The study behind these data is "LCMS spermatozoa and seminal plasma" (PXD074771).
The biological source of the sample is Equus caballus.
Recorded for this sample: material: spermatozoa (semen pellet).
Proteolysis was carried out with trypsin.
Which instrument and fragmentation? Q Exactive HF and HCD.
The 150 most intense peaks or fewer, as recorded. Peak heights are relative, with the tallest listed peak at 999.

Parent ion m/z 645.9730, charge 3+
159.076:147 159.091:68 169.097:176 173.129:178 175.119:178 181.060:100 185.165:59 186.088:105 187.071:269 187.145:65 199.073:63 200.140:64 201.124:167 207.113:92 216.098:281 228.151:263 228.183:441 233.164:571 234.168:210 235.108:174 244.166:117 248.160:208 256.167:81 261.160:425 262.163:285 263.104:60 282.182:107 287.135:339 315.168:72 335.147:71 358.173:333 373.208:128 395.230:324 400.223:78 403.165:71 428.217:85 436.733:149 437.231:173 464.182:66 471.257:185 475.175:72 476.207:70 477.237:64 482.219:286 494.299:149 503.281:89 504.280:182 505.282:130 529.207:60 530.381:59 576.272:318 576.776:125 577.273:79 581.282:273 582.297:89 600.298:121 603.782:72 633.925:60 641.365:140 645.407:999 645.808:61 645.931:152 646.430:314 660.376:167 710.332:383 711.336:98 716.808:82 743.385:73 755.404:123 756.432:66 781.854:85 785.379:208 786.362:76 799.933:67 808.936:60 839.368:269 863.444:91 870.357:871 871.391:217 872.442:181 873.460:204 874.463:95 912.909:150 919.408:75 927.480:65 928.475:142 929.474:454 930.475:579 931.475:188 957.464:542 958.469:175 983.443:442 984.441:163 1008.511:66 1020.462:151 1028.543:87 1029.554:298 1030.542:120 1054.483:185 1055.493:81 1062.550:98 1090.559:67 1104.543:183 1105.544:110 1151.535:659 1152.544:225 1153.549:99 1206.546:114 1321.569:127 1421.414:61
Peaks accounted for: 175.12 y1; 199.07 b2-NH3; 216.10 b2; 256.17 int AAI; 282.18 int PAL; 287.14 b3; 335.15 y2; 358.17 b4; 403.17 int LC[Carbamidomethyl]E; 428.22 int IEGQ; 471.26 b5; 482.22 y3; 576.27 y9++; 576.78 y9++ isotope; 577.27 y9++ 2nd isotope; 581.28 y4; 600.30 b6; 710.33 y5; 711.34 y5 isotope; 785.38 b8; 870.36 y6; 983.44 y7; 984.44 y7 isotope; 1054.48 y8; 1055.49 y8 isotope; 1151.54 y9; 1152.54 y9 isotope; 1153.55 y9 2nd isotope
Leading candidate: SQAAIEGQPALC[Carbamidomethyl]EVFC[Carbamidomethyl]R
Match probability: 0.99
Alternative assignments: none close
Molecular formula: C81H130N24O27S2; Precursor mass error: -0.4 ppm; Bond coverage: 14 of 16; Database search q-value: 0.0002